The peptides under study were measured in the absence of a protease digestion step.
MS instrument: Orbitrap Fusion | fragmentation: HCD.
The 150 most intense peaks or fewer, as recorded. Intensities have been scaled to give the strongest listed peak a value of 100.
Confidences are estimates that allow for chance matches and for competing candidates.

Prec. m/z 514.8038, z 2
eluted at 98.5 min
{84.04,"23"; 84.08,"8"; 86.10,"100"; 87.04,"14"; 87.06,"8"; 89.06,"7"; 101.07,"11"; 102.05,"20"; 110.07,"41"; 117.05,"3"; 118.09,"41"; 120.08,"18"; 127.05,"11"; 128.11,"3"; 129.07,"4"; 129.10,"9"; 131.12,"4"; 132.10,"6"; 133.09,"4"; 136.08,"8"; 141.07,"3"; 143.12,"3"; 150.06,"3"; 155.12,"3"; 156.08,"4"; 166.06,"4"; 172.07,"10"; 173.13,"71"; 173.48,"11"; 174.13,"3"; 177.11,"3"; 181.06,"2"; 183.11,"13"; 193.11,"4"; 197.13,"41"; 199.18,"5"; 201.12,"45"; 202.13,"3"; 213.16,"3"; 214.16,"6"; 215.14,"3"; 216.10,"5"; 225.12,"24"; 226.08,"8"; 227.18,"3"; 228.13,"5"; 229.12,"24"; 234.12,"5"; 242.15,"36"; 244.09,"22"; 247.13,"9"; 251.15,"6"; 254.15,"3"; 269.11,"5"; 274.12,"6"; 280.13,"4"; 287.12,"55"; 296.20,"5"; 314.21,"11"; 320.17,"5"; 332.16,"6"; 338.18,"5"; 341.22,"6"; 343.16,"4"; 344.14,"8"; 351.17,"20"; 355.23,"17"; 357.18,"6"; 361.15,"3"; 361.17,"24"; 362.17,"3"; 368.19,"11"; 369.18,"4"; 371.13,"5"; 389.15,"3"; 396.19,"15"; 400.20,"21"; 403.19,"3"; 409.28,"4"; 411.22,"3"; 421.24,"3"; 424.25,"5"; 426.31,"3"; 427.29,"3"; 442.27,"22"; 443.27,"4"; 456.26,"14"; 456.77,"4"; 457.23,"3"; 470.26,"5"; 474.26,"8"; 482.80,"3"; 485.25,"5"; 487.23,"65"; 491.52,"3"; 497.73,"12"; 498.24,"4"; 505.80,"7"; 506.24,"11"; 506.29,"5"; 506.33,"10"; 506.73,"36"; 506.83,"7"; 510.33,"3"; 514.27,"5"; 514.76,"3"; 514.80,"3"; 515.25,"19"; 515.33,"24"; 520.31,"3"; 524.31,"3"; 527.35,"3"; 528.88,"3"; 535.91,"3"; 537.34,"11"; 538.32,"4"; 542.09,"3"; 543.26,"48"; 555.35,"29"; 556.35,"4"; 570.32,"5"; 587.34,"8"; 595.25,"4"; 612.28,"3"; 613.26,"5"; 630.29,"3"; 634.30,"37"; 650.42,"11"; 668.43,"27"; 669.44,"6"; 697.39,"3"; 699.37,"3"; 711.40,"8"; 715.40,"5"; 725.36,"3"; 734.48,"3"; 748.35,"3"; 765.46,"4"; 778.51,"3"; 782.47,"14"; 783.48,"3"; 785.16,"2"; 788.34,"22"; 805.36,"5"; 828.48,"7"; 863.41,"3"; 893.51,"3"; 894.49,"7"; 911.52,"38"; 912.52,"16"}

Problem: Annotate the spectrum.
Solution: 84.04 -> Imm-E-H2O | 86.10 -> Imm-L/I | 87.06 -> Imm-N | 101.07 -> Imm-Q | 102.05 -> Imm-E | 118.09 -> y1+ | 173.13 -> a2+ | 174.13 -> a2+ 13C | 183.11 -> b2-H2O+ | 201.12 -> b2+ | 202.13 -> b2+ 13C | 229.12 -> y2-H2O+ | 247.13 -> y2+ | 296.20 -> b3-H2O+ | 314.21 -> b3+ | 341.22 -> VIQ internal | 343.16 -> y3-H2O+ | 344.14 -> y3-NH3+ | 355.23 -> IQL internal | 357.18 -> LNE internal | 361.17 -> y3+ | 362.17 -> y3+ 13C | 424.25 -> b4-H2O+ | 442.27 -> b4+ | 443.27 -> b4+ 13C | 457.23 -> y4-NH3+ | 470.26 -> LLNE internal | 474.26 -> y4+ | 505.80 -> prec-H2O++ | 506.29 -> prec-NH3++ | 514.80 -> prec++ | 527.35 -> a5+ | 537.34 -> b5-H2O+ | 538.32 -> b5-NH3+ | 555.35 -> b5+ | 556.35 -> b5+ 13C | 570.32 -> y5-NH3+ | 587.34 -> y5+ | 650.42 -> b6-H2O+ | 668.43 -> b6+ | 669.44 -> b6+ 13C | 697.39 -> y6-H2O+ | 715.40 -> y6+ | 765.46 -> b7-NH3+ | 782.47 -> b7+ | 783.48 -> b7+ 13C | 828.48 -> y7+ | 893.51 -> b8-H2O+ | 894.49 -> b8-NH3+ | 911.52 -> b8+ | 912.52 -> b8+ 13C

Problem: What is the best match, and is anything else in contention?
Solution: TVIQLLNEV - 99%

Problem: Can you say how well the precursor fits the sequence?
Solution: theoretical_mz=514.8030; error=+1.6 ppm.

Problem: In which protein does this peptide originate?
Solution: HAUS augmin-like complex subunit 6 (HAUS6, Q7Z4H7), residues 306 to 314.

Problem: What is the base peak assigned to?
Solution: The ion Imm-L/I gives the peak at m/z 86.10; it corresponds to the immonium ion of leucine or isoleucine.